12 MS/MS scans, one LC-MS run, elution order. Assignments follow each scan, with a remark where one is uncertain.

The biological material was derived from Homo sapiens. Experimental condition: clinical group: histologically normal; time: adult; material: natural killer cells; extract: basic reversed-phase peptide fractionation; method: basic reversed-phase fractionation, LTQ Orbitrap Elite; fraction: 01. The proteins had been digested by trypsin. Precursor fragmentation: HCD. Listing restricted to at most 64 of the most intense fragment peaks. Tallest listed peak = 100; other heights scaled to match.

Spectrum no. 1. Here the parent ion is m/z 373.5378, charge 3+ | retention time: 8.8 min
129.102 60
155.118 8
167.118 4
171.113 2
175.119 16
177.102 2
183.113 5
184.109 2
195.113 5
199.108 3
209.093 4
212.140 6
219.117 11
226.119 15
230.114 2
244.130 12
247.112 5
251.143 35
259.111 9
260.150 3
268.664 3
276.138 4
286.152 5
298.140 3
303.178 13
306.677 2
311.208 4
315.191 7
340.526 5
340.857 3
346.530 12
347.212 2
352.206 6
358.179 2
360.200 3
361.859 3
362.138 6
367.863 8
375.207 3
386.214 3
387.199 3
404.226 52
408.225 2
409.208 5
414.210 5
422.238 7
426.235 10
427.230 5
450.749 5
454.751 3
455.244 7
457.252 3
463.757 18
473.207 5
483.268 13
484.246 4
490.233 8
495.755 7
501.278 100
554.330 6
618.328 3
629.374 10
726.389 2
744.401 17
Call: KM(ox)VDKPTQR
ID confidence: 99%
Runners-up: -
PTMs: oxidation on M2 | Matched intensity: 71%
Ion assignments: 171.11 (internal PT-CO), 175.12 (y1), 199.11 (internal PT), 212.14 (b2-CH4SO), 219.12 (internal M(ox)V-CO), 230.11 (internal TQ), 244.13 (internal DK), 247.11 (internal M(ox)V), 251.14 (y4^2), 259.11 (b2-NH3), 276.14 (b2), 286.15 (y2-NH3), 303.18 (y2), 306.68 (y5-NH3^2), 311.21 (b3-CH4SO), 315.19 (y5^2), 347.21 (a3), 352.21 (precursor-CH4SO^3), 358.18 (b3-NH3), 362.14 (internal M(ox)VD), 367.86 (precursor-NH3^3), 375.21 (b3), 386.21 (y3-H2O), 387.20 (y3-NH3), 404.23 (y3), 422.24 (y7^2), 426.24 (b4-CH4SO), 463.76 (y8-CH4SO^2), 473.21 (b4-NH3), 483.27 (y4-H2O), 490.23 (b4), 495.76 (y8^2), 501.28 (y4), 554.33 (b5-CH4SO), 618.33 (b5), 629.37 (y5), 726.39 (y6-H2O), 744.40 (y6)

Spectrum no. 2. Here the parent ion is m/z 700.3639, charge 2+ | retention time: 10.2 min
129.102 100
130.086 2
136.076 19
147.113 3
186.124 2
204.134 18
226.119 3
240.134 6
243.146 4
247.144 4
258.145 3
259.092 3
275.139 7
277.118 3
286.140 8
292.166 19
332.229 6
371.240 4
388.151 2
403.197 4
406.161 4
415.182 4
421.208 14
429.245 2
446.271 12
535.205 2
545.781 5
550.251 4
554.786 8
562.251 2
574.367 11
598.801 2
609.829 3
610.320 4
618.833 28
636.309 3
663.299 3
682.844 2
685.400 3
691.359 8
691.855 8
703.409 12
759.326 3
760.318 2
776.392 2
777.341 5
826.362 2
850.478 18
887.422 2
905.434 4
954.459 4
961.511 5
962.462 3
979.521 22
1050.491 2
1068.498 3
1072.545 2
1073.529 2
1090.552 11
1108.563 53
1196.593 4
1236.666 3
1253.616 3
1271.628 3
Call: YKEEFEKNKGK
ID confidence: 99%
Runners-up: -
PTMs: none | Matched intensity: 89%
Ion assignments: 129.10 (y1-H2O), 130.09 (y1-NH3), 136.08 (Imm-Y), 147.11 (y1), 186.12 (y2-H2O), 204.13 (y2), 240.13 (internal KE-H2O), 243.15 (internal KN), 258.15 (internal KE), 259.09 (internal EE), 275.14 (b2-NH3), 277.12 (internal EF), 292.17 (b2), 332.23 (y3), 371.24 (internal KNK), 388.15 (internal EEF-H2O), 403.20 (b3-H2O), 406.16 (internal EEF), 421.21 (b3), 429.25 (y4-NH3), 446.27 (y4), 535.21 (internal EEFE), 545.78 (y9-H2O^2), 550.25 (b4), 554.79 (y9^2), 574.37 (y5), 598.80 (b9^2), 609.83 (y10-H2O^2), 610.32 (y10-NH3^2), 618.83 (y10^2), 685.40 (y6-H2O), 691.36 (precursor-H2O^2), 691.86 (precursor-NH3^2), 703.41 (y6), 826.36 (b6), 850.48 (y7), 954.46 (b7), 961.51 (y8-H2O), 979.52 (y8), 1050.49 (b8-H2O), 1068.50 (b8), 1090.55 (y9-H2O), 1108.56 (y9), 1196.59 (b9), 1236.67 (y10), 1253.62 (b10)

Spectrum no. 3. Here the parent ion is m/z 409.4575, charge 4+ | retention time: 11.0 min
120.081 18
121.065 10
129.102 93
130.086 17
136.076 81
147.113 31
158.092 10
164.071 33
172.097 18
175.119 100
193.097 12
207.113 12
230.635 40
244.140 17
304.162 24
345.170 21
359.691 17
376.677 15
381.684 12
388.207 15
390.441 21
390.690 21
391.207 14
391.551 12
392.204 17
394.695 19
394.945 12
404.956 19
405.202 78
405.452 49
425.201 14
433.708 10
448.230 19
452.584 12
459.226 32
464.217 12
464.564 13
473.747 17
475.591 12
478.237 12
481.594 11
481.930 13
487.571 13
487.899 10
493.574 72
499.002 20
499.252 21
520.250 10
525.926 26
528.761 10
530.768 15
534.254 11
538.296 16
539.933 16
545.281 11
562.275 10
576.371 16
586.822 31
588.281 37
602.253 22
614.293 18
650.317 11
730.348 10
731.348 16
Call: RSFGNRVENDRER
ID confidence: 99%
Runners-up: -
PTMs: none | Matched intensity: 47%
Ion assignments: 120.08 (Imm-F), 158.09 (y1-NH3), 175.12 (y1), 230.64 (y3^2), 244.14 (b2), 304.16 (y2), 345.17 (y5^2), 359.69 (b6^2), 391.21 (b3), 404.96 (precursor-H2O^4), 405.20 (precursor-NH3^4), 405.45 (precursor-NH3^4 13C), 448.23 (b4), 459.23 (y7^2), 464.56 (y11^3), 473.75 (b8^2), 487.57 (b12^3), 493.57 (y12^3), 528.76 (y8-NH3^2), 530.77 (b9^2), 562.28 (b5), 588.28 (b10^2), 614.29 (y10-NH3^2), 731.35 (y12-NH3^2)

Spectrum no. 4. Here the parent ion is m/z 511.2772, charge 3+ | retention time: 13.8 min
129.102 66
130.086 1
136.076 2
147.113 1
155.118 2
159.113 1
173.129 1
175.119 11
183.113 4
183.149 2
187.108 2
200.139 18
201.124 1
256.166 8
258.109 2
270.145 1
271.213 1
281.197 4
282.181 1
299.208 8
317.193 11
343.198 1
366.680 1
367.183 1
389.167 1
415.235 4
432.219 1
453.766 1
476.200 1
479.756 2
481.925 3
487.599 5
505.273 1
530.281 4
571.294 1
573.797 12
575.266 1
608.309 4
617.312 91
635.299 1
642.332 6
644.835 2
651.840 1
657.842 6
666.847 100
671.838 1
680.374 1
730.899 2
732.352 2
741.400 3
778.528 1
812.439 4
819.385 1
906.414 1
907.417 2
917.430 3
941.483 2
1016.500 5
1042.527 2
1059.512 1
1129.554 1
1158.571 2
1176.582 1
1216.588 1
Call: AKVSSTEAVARDAAR
ID confidence: 99%
Runners-up: -
PTMs: none | Matched intensity: 71%
Ion assignments: 159.11 (internal VS-CO), 175.12 (y1), 183.11 (b2-NH3), 187.11 (internal VS), 200.14 (b2), 258.11 (internal DAA), 271.21 (a3), 281.20 (b3-H2O), 282.18 (b3-NH3), 299.21 (b3), 317.19 (y3), 389.17 (internal STEA), 415.24 (y8^2), 432.22 (y4), 479.76 (y9^2), 487.60 (y14^3), 505.27 (precursor-H2O^3), 530.28 (y10^2), 571.29 (y5-NH3), 573.80 (y11^2), 617.31 (y12^2), 642.33 (y6-NH3), 657.84 (y13-H2O^2), 666.85 (y13^2), 730.90 (y14^2), 741.40 (y7-NH3), 812.44 (y8-NH3), 941.48 (y9-NH3), 1042.53 (y10-NH3), 1129.55 (y11-NH3), 1216.59 (y12-NH3)

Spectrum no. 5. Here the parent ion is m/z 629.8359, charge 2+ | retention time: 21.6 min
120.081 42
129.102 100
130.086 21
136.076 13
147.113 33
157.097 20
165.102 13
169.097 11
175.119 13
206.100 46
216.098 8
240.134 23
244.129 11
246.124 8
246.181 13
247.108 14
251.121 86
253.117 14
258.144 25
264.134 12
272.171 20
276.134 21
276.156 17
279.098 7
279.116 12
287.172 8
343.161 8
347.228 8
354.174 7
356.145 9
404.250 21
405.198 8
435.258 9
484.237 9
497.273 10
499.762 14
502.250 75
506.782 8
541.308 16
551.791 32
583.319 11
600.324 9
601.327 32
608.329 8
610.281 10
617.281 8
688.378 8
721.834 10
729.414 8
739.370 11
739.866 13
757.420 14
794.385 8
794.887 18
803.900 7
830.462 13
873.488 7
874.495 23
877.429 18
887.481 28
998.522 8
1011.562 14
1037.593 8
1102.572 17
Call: (carb)-ISQGTKVPEEK
ID confidence: 99%
Runners-up: -
PTMs: carbamylation on the N-terminus | Matched intensity: 42%
Ion assignments: 129.10 (a1), 130.09 (y1-NH3), 147.11 (y1), 157.10 (b1), 216.10 (internal SQ), 244.13 (b2), 258.14 (y2-H2O), 276.16 (y2), 287.17 (internal GTK), 354.17 (b3-H2O), 356.15 (internal PEE), 405.20 (y3), 484.24 (y4-H2O), 499.76 (y9-NH3^2), 502.25 (y4), 551.79 (y10^2), 729.41 (y6), 757.42 (b7), 830.46 (y7), 887.48 (y8), 998.52 (y9-NH3), 1102.57 (y10)

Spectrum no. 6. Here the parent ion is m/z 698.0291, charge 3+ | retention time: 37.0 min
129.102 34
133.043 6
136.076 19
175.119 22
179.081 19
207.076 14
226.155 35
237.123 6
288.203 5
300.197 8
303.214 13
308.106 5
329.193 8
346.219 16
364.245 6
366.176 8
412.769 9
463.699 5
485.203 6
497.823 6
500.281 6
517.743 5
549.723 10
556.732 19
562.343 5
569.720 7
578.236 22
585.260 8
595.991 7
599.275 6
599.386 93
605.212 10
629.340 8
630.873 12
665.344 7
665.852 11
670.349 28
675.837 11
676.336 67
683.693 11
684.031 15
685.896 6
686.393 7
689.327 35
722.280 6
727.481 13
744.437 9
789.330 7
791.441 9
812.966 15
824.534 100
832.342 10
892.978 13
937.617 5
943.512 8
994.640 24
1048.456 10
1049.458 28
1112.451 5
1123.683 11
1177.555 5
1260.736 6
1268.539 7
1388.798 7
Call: (carb)-YTC(cam)HVQHEGLPKPLTLR
ID confidence: 99%
Runners-up: -
PTMs: carbamylation on the N-terminus and carbamidomethylation on C3 | Matched intensity: 58%
Ion assignments: 133.04 (Imm-C(cam)), 136.08 (Imm-Y), 175.12 (y1), 179.08 (a1), 207.08 (b1), 226.16 (internal PK), 288.20 (y2), 300.20 (y5^2), 364.25 (y6^2), 412.77 (y7^2), 485.20 (b7^2), 497.82 (y9^2), 549.72 (b8^2), 562.34 (y10^2), 569.72 (b9-NH3^2), 578.24 (b9^2), 599.39 (y5), 605.21 (b4), 629.34 (y16^3), 630.87 (y11^2), 685.90 (y12-H2O^2), 686.39 (y12-NH3^2), 727.48 (y6), 744.44 (y13^2), 812.97 (y14^2), 824.53 (y7), 832.34 (b6), 892.98 (y15^2), 937.62 (y8), 943.51 (y16^2), 994.64 (y9), 1123.68 (y10), 1260.74 (y11), 1268.54 (b10), 1388.80 (y12)

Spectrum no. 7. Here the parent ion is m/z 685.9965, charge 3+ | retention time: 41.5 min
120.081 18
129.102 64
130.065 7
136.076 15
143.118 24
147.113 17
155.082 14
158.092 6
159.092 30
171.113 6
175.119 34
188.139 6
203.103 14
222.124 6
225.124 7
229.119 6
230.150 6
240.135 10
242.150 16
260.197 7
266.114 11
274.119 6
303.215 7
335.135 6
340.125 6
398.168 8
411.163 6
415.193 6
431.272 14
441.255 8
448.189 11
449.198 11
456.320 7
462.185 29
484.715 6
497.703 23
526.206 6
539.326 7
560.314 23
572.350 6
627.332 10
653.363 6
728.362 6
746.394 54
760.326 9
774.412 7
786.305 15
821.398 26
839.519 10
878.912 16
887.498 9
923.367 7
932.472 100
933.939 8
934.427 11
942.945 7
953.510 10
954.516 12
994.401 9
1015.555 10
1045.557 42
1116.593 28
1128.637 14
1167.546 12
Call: (carb)-KQDWSDHAIWWEQKR
ID confidence: 99%
Runners-up: -
PTMs: carbamylation on the N-terminus | Matched intensity: 57%
Ion assignments: 158.09 (y1-NH3), 159.09 (Imm-W), 175.12 (y1), 274.12 (internal WS), 303.22 (y2), 340.13 (internal SDH), 398.17 (b3-NH3), 411.16 (internal SDHA), 415.19 (b3), 431.27 (y3), 462.19 (b7-NH3^2), 497.70 (b8-NH3^2), 526.21 (internal WSDH), 560.31 (y4), 627.33 (y9^2), 728.36 (y11^2), 746.39 (y5), 786.31 (b6-NH3), 821.40 (y12^2), 878.91 (y13^2), 923.37 (b7-NH3), 932.47 (y6), 933.94 (y14-H2O^2), 934.43 (y14-NH3^2), 942.95 (y14^2), 994.40 (b8-NH3), 1045.56 (y7), 1116.59 (y8)

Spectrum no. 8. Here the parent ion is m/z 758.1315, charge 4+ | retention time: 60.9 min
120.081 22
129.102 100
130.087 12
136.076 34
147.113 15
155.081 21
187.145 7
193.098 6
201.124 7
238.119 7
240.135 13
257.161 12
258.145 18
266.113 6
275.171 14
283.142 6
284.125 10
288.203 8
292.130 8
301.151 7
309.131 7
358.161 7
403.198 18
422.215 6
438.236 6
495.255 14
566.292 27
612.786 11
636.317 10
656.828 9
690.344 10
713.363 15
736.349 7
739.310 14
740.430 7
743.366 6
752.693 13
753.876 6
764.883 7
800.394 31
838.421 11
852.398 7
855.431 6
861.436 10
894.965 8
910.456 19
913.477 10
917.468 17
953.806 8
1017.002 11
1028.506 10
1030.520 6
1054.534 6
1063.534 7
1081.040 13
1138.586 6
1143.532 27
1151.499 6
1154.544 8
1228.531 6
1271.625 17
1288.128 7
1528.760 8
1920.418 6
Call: (carb)-KEFGGGHIKDELFGTVKDDLSFAGYQK
ID confidence: 99%
Runners-up: -
PTMs: carbamylation on the N-terminus | Matched intensity: 72%
Ion assignments: 120.08 (Imm-F), 129.10 (y1-H2O), 130.09 (y1-NH3), 136.08 (Imm-Y), 147.11 (y1), 201.12 (internal TV), 257.16 (y2-H2O), 258.15 (y2-NH3), 275.17 (y2), 283.14 (b2-H2O), 284.13 (b2-NH3), 292.13 (internal YQ), 301.15 (b2), 309.13 (internal GGGH), 358.16 (internal DEL), 438.24 (y3), 495.26 (y4), 566.29 (y5), 612.79 (b11-NH3^2), 636.32 (y11^2), 713.36 (y6), 739.31 (b7-NH3), 753.88 (precursor-NH3^4), 764.88 (y14^2), 800.39 (y7), 838.42 (y15^2), 852.40 (b8-NH3), 861.44 (y24^3), 894.97 (y16^2), 910.46 (y25^3), 913.48 (y8), 1017.00 (y18^2), 1028.51 (y9), 1081.04 (y19^2), 1143.53 (y10), 1271.63 (y11), 1288.13 (b24-NH3^2), 1528.76 (y14)

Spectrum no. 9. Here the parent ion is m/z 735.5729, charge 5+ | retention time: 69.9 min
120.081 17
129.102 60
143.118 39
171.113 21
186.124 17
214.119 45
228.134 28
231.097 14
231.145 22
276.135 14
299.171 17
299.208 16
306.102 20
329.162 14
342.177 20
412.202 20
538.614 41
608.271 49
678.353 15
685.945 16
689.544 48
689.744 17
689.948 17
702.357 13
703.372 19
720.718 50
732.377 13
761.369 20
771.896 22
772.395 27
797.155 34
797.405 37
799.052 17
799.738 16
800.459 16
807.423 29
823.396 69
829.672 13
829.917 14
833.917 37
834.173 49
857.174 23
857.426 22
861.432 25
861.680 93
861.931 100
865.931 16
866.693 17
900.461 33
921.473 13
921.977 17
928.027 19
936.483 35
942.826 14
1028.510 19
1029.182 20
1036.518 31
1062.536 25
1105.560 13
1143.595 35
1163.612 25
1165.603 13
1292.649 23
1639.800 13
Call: (carb)-AVQFTEEKLGQAEKTELDAHLENLLSKAEC(cam)TK
ID confidence: 90%
Runners-up: -
PTMs: carbamylation on the N-terminus and carbamidomethylation on C30 | Matched intensity: 38%
Ion assignments: 120.08 (Imm-F), 129.10 (y1-H2O), 186.12 (a2), 214.12 (b2), 299.17 (internal LGQ), 299.21 (internal KLG), 342.18 (b3), 412.20 (y7^2), 538.61 (y14^3), 608.27 (y5), 703.37 (y12^2), 771.90 (y13^2), 772.40 (y13^2 13C), 807.42 (y14^2), 823.40 (y7), 921.47 (y16^2), 921.98 (y16^2 13C), 936.48 (y8), 942.83 (y25^3), 1036.52 (y18^2), 1062.54 (y28^3), 1163.61 (y10), 1292.65 (y11)

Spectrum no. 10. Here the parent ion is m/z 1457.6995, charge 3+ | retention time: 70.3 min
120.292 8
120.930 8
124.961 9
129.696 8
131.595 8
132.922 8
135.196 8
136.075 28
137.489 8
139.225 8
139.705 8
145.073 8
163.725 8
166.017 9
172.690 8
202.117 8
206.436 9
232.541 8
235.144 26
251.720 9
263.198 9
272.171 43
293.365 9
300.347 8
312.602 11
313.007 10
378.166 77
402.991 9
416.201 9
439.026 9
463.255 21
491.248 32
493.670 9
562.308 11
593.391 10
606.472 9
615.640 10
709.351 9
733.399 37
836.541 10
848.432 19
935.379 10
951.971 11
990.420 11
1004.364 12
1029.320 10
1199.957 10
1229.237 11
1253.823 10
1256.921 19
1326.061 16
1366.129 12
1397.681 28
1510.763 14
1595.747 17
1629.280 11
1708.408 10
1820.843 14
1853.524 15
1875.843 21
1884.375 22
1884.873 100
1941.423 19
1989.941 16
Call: YVDILPYDYNRVELSEINGDAGSNYIN(deam)ASYIDGFKEPR
ID confidence: 55%
Runners-up: -
Ion assignments: 136.08 (Imm-Y), 235.14 (a2), 272.17 (y2), 378.17 (b3), 416.20 (y7-NH3^2), 463.26 (a4), 491.25 (b4), 733.40 (y6), 848.43 (y7), 1366.13 (y25^2), 1397.68 (y12), 1510.76 (y13), 1875.84 (y33-NH3^2), 1884.38 (y33^2)

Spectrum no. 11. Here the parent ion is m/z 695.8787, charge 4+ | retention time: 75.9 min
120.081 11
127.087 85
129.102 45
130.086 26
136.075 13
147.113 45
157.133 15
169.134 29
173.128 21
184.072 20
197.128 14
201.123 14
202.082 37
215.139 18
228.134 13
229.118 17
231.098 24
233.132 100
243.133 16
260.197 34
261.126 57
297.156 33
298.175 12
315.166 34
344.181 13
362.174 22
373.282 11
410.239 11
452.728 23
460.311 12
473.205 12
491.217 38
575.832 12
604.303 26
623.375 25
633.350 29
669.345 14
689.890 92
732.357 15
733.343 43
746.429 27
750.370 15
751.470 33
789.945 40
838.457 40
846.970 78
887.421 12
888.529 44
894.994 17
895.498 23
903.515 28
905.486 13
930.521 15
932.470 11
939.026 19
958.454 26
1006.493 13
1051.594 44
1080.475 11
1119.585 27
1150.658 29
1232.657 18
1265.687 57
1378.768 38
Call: M(ox)LTELEK(carb)ALNSIIDVYHKYSLIK
ID confidence: 99%
Runners-up: -
PTMs: oxidation on M1 and carbamylation on K7 | Matched intensity: 85%
Ion assignments: 129.10 (y1-H2O), 130.09 (y1-NH3), 136.08 (Imm-Y), 147.11 (y1), 173.13 (internal SI-CO), 184.07 (internal NS-H2O), 197.13 (b2-CH4SO), 201.12 (internal SI), 202.08 (internal NS), 215.14 (internal LT), 228.13 (internal LN), 229.12 (internal ID), 231.10 (internal TE), 233.13 (a2), 243.13 (internal EL), 260.20 (y2), 261.13 (b2), 297.16 (internal LNS-H2O), 298.18 (b3-CH4SO), 315.17 (internal LNS), 344.18 (internal LTE), 362.17 (b3), 373.28 (y3), 452.73 (b7^2), 460.31 (y4), 473.21 (b4-H2O), 491.22 (b4), 575.83 (y9^2), 604.30 (b5), 623.38 (y5), 633.35 (y10^2), 669.35 (b6-CH4SO), 689.89 (y11^2), 733.34 (b6), 746.43 (y12^2), 751.47 (y6), 789.95 (y13^2), 838.46 (y14-NH3^2), 846.97 (y14^2), 887.42 (b7-NH3), 888.53 (y7), 894.99 (y15-NH3^2), 895.50 (y15-NH3^2 13C), 903.52 (y15^2), 930.52 (y16-NH3^2), 939.03 (y16^2), 958.45 (b8-NH3), 1051.59 (y8), 1150.66 (y9), 1265.69 (y10), 1378.77 (y11)

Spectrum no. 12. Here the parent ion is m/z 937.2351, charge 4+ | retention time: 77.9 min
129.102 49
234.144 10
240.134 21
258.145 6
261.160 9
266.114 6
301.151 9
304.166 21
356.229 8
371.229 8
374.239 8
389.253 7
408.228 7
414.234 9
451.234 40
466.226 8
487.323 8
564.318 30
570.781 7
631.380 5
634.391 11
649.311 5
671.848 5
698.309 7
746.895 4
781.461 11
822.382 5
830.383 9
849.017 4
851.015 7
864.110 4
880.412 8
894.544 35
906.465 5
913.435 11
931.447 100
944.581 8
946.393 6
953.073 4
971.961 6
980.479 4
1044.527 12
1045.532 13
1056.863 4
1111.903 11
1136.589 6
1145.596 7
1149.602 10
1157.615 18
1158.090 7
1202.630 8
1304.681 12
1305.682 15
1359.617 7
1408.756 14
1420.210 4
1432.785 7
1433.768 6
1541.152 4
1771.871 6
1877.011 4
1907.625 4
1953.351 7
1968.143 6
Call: (carb)-EKIETELRDIC(cam)NDVLSLLEKFLIPNASQAESK
ID confidence: 90%
Runners-up: -
PTMs: carbamylation on the N-terminus and carbamidomethylation on C11 | Matched intensity: 42%
Ion assignments: 129.10 (y1-H2O), 234.14 (y2), 301.15 (b2), 371.23 (internal KIE), 389.25 (internal KFL), 414.23 (b3), 466.23 (y9^2), 570.78 (b9-NH3^2), 649.31 (y6), 830.38 (b13^2), 913.44 (y9-H2O), 931.45 (y9), 1044.53 (y10), 1045.53 (y10 13C), 1157.62 (y11), 1304.68 (y12), 1305.68 (y12 13C), 1432.79 (y13)